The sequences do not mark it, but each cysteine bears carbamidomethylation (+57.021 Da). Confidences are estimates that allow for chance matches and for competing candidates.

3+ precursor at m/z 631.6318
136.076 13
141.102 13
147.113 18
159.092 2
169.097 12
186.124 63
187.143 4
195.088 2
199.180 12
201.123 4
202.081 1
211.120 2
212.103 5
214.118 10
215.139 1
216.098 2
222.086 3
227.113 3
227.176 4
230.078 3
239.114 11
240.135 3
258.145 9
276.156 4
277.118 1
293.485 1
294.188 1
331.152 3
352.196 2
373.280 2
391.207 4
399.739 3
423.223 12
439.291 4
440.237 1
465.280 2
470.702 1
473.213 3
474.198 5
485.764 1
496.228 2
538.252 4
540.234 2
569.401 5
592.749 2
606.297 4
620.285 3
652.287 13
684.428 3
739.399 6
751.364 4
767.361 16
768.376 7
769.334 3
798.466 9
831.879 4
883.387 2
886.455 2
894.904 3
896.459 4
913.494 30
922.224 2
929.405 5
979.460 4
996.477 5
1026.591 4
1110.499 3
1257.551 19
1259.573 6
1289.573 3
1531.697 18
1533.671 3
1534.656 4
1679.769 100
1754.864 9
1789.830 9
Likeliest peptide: NVFSRPYDYVNDFEK
Conf.: very strong
Mass error: -0.3 ppm
Bonds covered: 9 of 14
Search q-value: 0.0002
Precursor neutral mass: 1891.874 Da
Order taken from the database: N1-V2, F3-R5, P6-D8
Identified fragments: imm. Y (136.076) | y1 (147.113) | a2 (186.124) | internal-ND-CO (202.081) | b2 (214.118) | internal-ND (230.078) | y2-H2O (258.145) | y2 (276.156) | internal-FE (277.118) | internal-FSR (391.207) | y3 (423.223) | y4 (538.252) | y5 (652.287) | y6 (751.364) | y13-NH3^2 (831.879) | b8 (979.460) | y10 (1289.573) | y13 (1679.769)

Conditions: The sample was taken from Flavobacterium johnsoniae. Sample details: strain: CJ1827 (streptomycin-resistant derivative of ATCC 17061); material: cell lysate; medium: Casitone Yeast Extract (CYE); extract: anti-GFP co-immunoprecipitation after DSSO cross-linking. Protease used: trypsin. Mass spectrometer: Q Exactive Plus. Fragment peaks have been charge-reduced to 1+ wherever their charge could be determined.